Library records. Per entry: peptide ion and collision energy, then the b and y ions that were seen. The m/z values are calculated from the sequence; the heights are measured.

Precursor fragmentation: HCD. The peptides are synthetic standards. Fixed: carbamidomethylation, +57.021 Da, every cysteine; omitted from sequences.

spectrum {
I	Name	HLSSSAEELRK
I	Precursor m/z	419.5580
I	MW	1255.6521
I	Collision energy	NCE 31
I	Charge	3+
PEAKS
(147.113;15) y1
(208.653;10) y3^2
(251.150;73) b2
(273.174;10) y4^2
(303.214;15) y2
(337.695;15) y5^2
(338.182;14) b3
(373.214;15) y6^2
(416.298;59) y3
(416.730;15) y7^2
(425.214;23) b4
(460.246;13) y8^2
(503.762;42) y9^2
(512.246;53) b5
(545.341;100) y4
(555.781;7) b10^2
(560.304;25) y10^2
(583.283;47) b6
(674.383;85) y5
(712.326;18) b7
(745.420;27) y6
(832.452;12) y7
(841.369;4) b8
(919.484;6) y8
(1006.516;6) y9
}

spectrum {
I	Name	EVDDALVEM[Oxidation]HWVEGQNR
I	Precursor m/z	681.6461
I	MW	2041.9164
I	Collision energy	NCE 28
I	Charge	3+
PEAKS
(175.119;5) y1
(229.118;14) b2
(289.162;1) y2
(344.145;1) b3
(474.242;19) y4
(513.249;12) y8^2
(530.209;4) b5
(586.767;18) y9^2
(603.284;27) y5
(643.293;6) b6
(651.288;48) y10^2
(671.293;2) b11^2
(700.822;100) y11^2
(702.353;26) y6
(757.364;72) y12^2
(792.883;36) y13^2
(850.396;20) y14^2
(888.432;23) y7
(907.910;73) y15^2
(957.444;2) y16^2
(1025.491;14) y8
(1172.527;2) y9
(1301.569;6) y10
}

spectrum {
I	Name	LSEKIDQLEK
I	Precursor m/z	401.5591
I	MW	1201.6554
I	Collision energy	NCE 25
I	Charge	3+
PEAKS
(147.113;7) y1
(201.123;4) b2
(259.153;1) y4^2
(276.155;4) y2
(316.666;1) y5^2
(330.166;1) b3
(343.690;1) b6^2
(373.208;1) y6^2
(389.239;3) y3
(407.719;1) b7^2
(437.256;17) y7^2
(458.261;3) b4
(464.261;1) b8^2
(501.777;9) y8^2
(517.298;5) y4
(528.782;1) b9^2
(545.293;100) y9^2
(571.345;1) b5
(632.325;11) y5
(686.372;1) b6
(745.409;14) y6
(814.430;2) b7
(873.504;6) y7
(927.515;1) b8
(1002.547;1) y8
}

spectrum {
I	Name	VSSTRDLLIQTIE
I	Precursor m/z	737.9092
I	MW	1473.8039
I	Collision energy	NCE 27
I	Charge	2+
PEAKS
(148.060;10) y1
(187.108;3) b2
(261.145;25) y2
(362.192;15) y3
(436.745;4) b8^2
(490.251;18) y4
(493.287;8) b9^2
(531.289;2) b5
(557.317;22) b10^2
(603.335;5) y5
(607.841;40) b11^2
(646.315;2) b6
(759.400;14) b7
(872.484;54) b8
(985.568;100) b9
(1113.626;46) b10
(1214.674;36) b11
(1288.711;1) y11
(1327.758;3) b12
(1375.743;1) y12
}

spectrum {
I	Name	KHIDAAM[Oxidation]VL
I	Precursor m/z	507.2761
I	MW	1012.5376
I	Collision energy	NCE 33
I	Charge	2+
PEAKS
(132.102;25) y1
(231.170;35) y2
(266.161;11) b2
(318.677;22) b6^2
(378.206;9) y3
(379.245;13) b3
(392.195;65) b7^2
(494.272;8) b4
(565.309;12) b5
(636.346;75) b6
(783.382;100) b7
(882.450;24) b8
}

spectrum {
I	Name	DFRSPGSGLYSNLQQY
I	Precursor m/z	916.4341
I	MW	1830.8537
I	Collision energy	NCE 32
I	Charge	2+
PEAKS
(182.081;53) y1
(263.103;3) b2
(310.140;60) y2
(402.685;6) b8^2
(419.204;46) b3
(438.198;14) y3
(459.227;21) b9^2
(506.236;49) b4
(540.759;24) b10^2
(551.282;4) y4
(584.275;14) b11^2
(603.289;3) b5
(641.297;11) b12^2
(660.310;13) b6
(697.839;55) b13^2
(747.342;20) b7
(752.357;3) y6
(761.868;7) b14^2
(804.363;28) b8
(825.897;12) b15^2
(917.448;100) b9
(1080.511;61) b10
(1167.543;28) b11
(1281.586;47) b12
(1326.632;4) y12
(1394.670;23) b13
(1522.729;7) b14
}

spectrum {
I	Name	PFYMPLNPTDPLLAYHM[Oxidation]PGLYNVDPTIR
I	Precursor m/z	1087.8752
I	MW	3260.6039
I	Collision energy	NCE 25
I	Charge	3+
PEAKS
(175.119;4) y1
(245.128;34) b2
(408.192;100) b3
(486.303;62) y4
(539.232;54) b4
(601.330;3) y5
(636.285;5) b5
(696.353;2) y12^2
(749.369;9) b6
(764.882;6) y13^2
(814.442;2) y7
(863.412;23) b7
(881.933;2) y15^2
(935.963;4) b16^2
(938.475;2) y16^2
(977.505;4) y8
(1009.481;13) b17^2
(1043.543;27) y18^2
(1101.057;2) y19^2
(1147.611;2) y10
(1151.580;4) y20^2
(1176.539;7) b10
(1200.107;59) y21^2
(1244.663;20) y11
(1257.128;16) y22^2
(1313.670;4) y23^2
(1362.197;92) y24^2
(1388.661;9) b24^2
(1391.699;3) y12
(1427.717;9) y25^2
(1509.249;5) y26^2
}

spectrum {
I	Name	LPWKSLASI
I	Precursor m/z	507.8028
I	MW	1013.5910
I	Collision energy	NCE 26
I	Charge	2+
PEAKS
(132.102;14) y1
(211.144;7) b2
(219.134;16) y2
(290.171;2) y3
(398.739;1) b7^2
(402.734;2) y7^2
(442.255;10) b8^2
(451.261;100) y8^2
(525.318;1) b4
(612.350;1) b5
(618.382;4) y6
(725.434;2) b6
(796.472;10) b7
(804.461;16) y7
(883.504;8) b8
(901.514;10) y8
}

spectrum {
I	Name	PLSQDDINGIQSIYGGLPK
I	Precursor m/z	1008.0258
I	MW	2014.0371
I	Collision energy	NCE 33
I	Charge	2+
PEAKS
(147.113;15) y1
(211.144;47) b2
(244.166;100) y2
(298.176;20) b3
(426.235;12) b4
(471.293;28) y5
(541.262;20) b5
(634.356;36) y6
(656.289;32) b6
(747.440;15) y7
(769.373;12) b7
(834.472;17) y8
(962.531;27) y9
(1132.636;29) y11
(1246.679;32) y12
(1589.817;13) y15
}

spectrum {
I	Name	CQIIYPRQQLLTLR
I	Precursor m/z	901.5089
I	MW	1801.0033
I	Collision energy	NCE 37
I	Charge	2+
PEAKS
(175.119;58) y1
(288.203;7) y2
(289.096;100) b2
(402.181;85) b3
(515.265;19) b4
(562.849;9) y9^2
(615.419;5) y5
(871.536;8) y7
}

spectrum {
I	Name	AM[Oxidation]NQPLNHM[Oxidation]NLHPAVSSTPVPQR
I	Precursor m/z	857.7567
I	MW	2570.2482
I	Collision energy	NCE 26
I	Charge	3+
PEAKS
(175.119;6) y1
(219.080;14) b2
(333.123;5) b3
(400.230;7) y3
(461.181;27) b4
(569.814;28) y11^2
(596.352;16) y5
(638.344;15) y12^2
(648.795;11) b11^2
(671.318;9) b6
(697.399;5) y6
(717.324;61) b12^2
(751.907;4) y14^2
(765.851;4) b13^2
(784.431;6) y7
(801.369;9) b14^2
(825.425;13) y15^2
(850.903;12) b15^2
(871.463;19) y8
(893.954;19) y16^2
(922.420;3) b8
(950.976;15) y17^2
(970.532;11) y9
(988.459;8) b18^2
(1041.569;9) y10
(1056.044;86) y19^2
(1086.520;10) b20^2
(1120.074;4) y20^2
(1138.621;100) y11
(1177.095;16) y21^2
(1275.680;5) y12
(1296.582;10) b11
(1433.641;8) b12
}

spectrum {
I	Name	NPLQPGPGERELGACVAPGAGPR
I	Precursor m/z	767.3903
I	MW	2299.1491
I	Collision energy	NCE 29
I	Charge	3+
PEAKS
(212.103;6) b2
(277.656;1) y6^2
(313.174;1) y7^2
(325.187;13) b3
(453.246;11) b4
(550.298;1) b5
(554.305;4) y6
(625.342;2) y7
(705.867;1) y14^2
(761.394;1) b8
(788.880;1) b15^2
(847.426;3) y17^2
(875.936;4) y18^2
(884.441;1) y9
(924.463;100) y19^2
(988.492;15) y20^2
(1012.499;1) y11
(1045.034;4) y21^2
(1046.538;1) b10
(1125.583;1) y12
}

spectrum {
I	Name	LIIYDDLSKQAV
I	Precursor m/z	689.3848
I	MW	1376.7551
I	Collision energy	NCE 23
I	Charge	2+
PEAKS
(118.086;9) y1
(189.123;27) y2
(227.175;100) b2
(317.182;9) y3
(340.259;34) b3
(445.277;12) y4
(503.323;7) b4
(519.759;2) y9^2
(531.297;3) b9^2
(532.309;18) y5
(576.301;26) y10^2
(595.327;45) b10^2
(618.350;6) b5
(630.845;41) b11^2
(632.843;1) y11^2
(645.393;7) y6
(733.377;11) b6
(760.420;14) y7
(846.461;8) b7
(875.447;36) y8
(933.493;7) b8
(1038.510;67) y9
(1061.588;18) b9
(1151.594;69) y10
(1189.646;26) b10
(1260.683;11) b11
(1264.678;3) y11
}